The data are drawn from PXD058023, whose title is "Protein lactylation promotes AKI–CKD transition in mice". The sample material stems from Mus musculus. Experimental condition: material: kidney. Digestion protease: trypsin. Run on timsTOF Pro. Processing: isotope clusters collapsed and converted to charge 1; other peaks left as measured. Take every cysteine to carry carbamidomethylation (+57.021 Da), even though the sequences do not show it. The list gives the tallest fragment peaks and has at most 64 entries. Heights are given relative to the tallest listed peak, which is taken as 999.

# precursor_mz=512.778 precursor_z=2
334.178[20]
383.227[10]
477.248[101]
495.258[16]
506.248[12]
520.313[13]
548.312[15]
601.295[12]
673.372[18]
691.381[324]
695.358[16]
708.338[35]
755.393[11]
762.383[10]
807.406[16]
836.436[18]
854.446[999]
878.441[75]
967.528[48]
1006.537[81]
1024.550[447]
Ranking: {"GLYK[hydroxyisobutyryl]CVAK": "90%"}
Modified residues: hydroxyisobutyrylation on K4
Monoisotopic mass: 1023.5423 Da
Matched intensity: 91%
Taxon: Mus musculus
Residues the ladder does not order: none
Fragment annotation:
334.178  b3
477.248  y4
520.313  a4
548.312  b4
691.381  y5
708.338  b5
807.406  b6
854.446  y6
878.441  b7
967.528  y7
1024.550  parent